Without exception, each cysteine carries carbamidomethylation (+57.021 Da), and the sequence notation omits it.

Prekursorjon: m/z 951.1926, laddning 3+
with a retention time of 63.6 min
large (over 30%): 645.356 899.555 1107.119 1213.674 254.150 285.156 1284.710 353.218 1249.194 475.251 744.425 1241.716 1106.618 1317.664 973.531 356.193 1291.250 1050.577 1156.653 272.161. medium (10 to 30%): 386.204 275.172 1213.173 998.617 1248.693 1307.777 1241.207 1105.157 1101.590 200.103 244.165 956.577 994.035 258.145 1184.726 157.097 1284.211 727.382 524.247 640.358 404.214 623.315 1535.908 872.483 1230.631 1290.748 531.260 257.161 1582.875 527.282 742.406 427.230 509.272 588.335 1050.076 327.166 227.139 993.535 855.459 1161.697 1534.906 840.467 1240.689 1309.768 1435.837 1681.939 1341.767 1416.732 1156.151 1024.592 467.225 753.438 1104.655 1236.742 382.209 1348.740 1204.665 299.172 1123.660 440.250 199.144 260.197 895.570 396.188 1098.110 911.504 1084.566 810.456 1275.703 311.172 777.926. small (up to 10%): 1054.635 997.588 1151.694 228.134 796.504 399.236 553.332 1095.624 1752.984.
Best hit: GVQAANVLLTRIAQVSEQTQVGLAEQK
Reliability: almost certain
Chemical formula: C122H211N37O41; Calculated monoisotopic mass: 2850.5563 Da; Precursor mass error: -0.1 ppm; Intensity explained: 57%; Bond coverage: 23 of 26; Neutral mass: 2850.556 Da
Interpreted peaks: y_2+ +QK = 275.172; y_3+ +E = 404.214; y_4+ +A = 475.251; y_5+ +L = 588.335; y_6+ +G = 645.356; y_7+ +V = 744.425; y_8+ +Q = 872.483; y_9+ +T = 973.531; y_10+ +Q = 1101.590; y_11+ +E = 1230.631; y_12+ +S = 1317.664; y_13+ +V = 1416.732; y_18++ = 993.535; y_19++ +L = 1050.076; y_20++ +L = 1106.618; y_21++ +V = 1156.151; y_22++ +N = 1213.173; y_23++ +A = 1248.693; y_24++ +A = 1284.211; b_2+ +GV = 157.097; b_3+ +Q = 285.156; b_4+ +A = 356.193; b_5+ +A = 427.230; b_11+ = 1123.660; b_12+ +I = 1236.742; b_13+ +A = 1307.777; b_14+ +Q = 1435.837; b_15+ +V = 1534.906; y_2-NH3+ = 258.145; y_3-H2O+ = 386.204; y_8-NH3+ = 855.459; y_10-NH3+ = 1084.566; y_20-NH3++ = 1098.110; y_22-NH3++ = 1204.665; y_24-NH3++ = 1275.703; b_6-NH3+ = 524.247; b_7-NH3+ = 623.315; b_11-H2O++ = 553.332; b_13-NH3+ = 1290.748; a_3+ = 257.161; a_5+ = 399.236; internal QA = 200.103; internal VQ = 228.134; internal VQA = 299.172; y_18++ isotope = 994.035; y_19++ isotope = 1050.577; y_20++ isotope = 1107.119; y_21++ isotope = 1156.653; y_22++ isotope = 1213.674; y_23++ isotope = 1249.194; b_15+ isotope = 1535.908

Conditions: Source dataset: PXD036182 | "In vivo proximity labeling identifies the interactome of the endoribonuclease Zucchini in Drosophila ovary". Material from Drosophila melanogaster was analysed. Sample conditions: material: ovary; genotype: transgenic Zucchini-TurboID; treatment: bait: Zucchini-TurboID; extract: streptavidin-enriched biotinylated peptides. Digestion of the proteins employed trypsin. Mass spectrometer Orbitrap Eclipse, fragmentation HCD.